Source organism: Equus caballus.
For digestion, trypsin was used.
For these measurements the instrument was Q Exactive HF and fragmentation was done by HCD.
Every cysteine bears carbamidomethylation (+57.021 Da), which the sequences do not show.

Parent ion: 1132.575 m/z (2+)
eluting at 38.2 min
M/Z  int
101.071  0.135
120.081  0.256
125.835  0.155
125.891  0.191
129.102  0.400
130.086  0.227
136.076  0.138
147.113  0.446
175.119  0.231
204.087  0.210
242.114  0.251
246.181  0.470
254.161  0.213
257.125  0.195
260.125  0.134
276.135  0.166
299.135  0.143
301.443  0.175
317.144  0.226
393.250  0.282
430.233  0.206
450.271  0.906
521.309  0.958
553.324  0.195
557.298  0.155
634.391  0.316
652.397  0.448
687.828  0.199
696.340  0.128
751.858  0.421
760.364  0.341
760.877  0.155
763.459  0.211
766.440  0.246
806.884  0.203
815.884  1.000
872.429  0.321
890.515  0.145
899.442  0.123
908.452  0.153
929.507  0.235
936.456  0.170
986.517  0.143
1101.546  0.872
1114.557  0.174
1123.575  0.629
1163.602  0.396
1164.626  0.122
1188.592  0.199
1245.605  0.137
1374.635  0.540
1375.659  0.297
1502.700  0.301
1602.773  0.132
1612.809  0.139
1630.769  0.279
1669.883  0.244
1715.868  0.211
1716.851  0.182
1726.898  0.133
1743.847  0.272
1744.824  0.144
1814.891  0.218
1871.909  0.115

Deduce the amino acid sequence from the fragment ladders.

Neutral precursor mass: 2263.135 Da, from m/z 1132.575 at charge 2+.

The y series is read from the C-terminus and starts from water plus a proton (19.018):
y1 147.113: +128.095 = K
y2 246.181: +99.068 = V
y3 393.250: +147.069 = F
y4 450.271: +57.021 = G
y5 521.309: +71.038 = A
y6 634.391: +113.082 = L/I
y8 890.515: +256.124 = maybe Q + Q
y 1163.602: +273.087 = a gap, left open
The last y ion falls 1100.54 short of MH+, which corresponds to a gap, left open

Take a proton (1.007) as the start and read the b series from the N-terminus:
b2 254.161: +253.154 = a mass that would fit P + R
b4 553.324: +299.163 = a mass that would fit L/I + W
b5 652.397: +99.073 = V
b6 766.440: +114.043 = N
b7 929.507: +163.067 = Y
b8 986.517: +57.010 = G
b9 1101.546: +115.029 = D
b10 1188.592: +87.046 = S
b11 1245.605: +57.013 = G
b12 1374.635: +129.030 = E
b13 1502.700: +128.065 = Q
b14 1630.769: +128.069 = Q
b15 1743.847: +113.078 = L/I
b16 1814.891: +71.044 = A
b17 1871.909: +57.018 = G
The gap from the last b ion to the whole peptide (MH+, less water) is 374.22, which corresponds to a gap, left open

So far the sequence reads <gap 253.154><gap 299.163>VNYGDSGEQQLAGFVK, with masses in place of the unread parts. L = Leu or Ile.

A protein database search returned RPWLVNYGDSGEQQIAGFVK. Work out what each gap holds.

Gap 253.154 -> RP (253.154)
Gap 299.163 -> WL (299.163)
Whole peptide: calculated 2263.139 Da, measured 2263.135.

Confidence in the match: 0.99
Annotation:
147.113 → y1
246.181 → y2
393.250 → y3
450.271 → y4
521.309 → y5
634.391 → y6
890.515 → y8
1163.602 → y11
806.884 → y15 2+
254.161 → b2
553.324 → b4
652.397 → b5
766.440 → b6
929.507 → b7
986.517 → b8
1101.546 → b9
1188.592 → b10
1245.605 → b11
1374.635 → b12
687.828 → b12 2+
1502.700 → b13
751.858 → b13 2+
1630.769 → b14
815.884 → b14 2+
1743.847 → b15
872.429 → b15 2+
1814.891 → b16
1871.909 → b17
936.456 → b17 2+
129.102 → y1-H2O
130.086 → y1-NH3
899.442 → b16-NH3 2+
1602.773 → a14
1123.575 → precursor-H2O 2+
257.125 → internal-QQ
276.135 → internal-AGF
101.071 → Imm-Q
120.081 → Imm-F
136.076 → Imm-Y